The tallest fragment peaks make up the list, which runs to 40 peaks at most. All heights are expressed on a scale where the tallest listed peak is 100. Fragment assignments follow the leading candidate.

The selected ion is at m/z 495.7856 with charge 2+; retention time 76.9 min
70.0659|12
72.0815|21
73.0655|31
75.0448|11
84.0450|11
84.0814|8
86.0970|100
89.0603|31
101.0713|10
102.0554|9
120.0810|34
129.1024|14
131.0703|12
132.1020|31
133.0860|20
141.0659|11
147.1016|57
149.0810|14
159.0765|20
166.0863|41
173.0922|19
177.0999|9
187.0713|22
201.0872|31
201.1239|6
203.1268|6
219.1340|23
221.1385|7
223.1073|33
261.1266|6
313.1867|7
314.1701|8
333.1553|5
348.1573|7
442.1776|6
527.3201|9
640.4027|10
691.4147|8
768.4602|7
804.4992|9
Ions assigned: imm(V) = 72.0815, imm(E-18) = 84.0450, imm(K-17) = 84.0814, imm(L/I) = 86.0970, imm(Q) = 101.0713, imm(E) = 102.0554, imm(F) = 120.0810, a2 = 159.0765, y1 = 166.0863, b2 = 187.0713, y2 = 223.1073, y3-18 = 333.1553, b5 = 527.3201, b6 = 640.4027, y6 = 691.4147, b7 = 768.4602, y7 = 804.4992
Sequence: GEIKVLQGF (confidence 99%)
Modifications: none
Share of listed intensity explained: 49%
Cleavages seen: 6 of 8
Protein: Golgi-associated PDZ and coiled-coil motif-containing protein (GOPC, Q9HD26)
Location: 413-421
Species: Homo sapiens

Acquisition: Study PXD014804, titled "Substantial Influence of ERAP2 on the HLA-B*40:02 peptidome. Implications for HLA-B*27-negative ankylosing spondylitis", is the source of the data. The origin of the sample is Homo sapiens. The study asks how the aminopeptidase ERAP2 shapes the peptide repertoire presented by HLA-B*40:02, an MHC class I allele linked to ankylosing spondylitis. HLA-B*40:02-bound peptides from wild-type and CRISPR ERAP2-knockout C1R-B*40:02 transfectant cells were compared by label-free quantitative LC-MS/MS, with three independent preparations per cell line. Sample details: strain: HMy2.C1R transfected with HLA-B*40:02; material: B lymphoblastoid cells; extract: HLA class I-bound peptides (W6/32 immunoaffinity, acid elution). Sample preparation did not include digestion with a protease. Instrument = Q Exactive; fragmentation = HCD.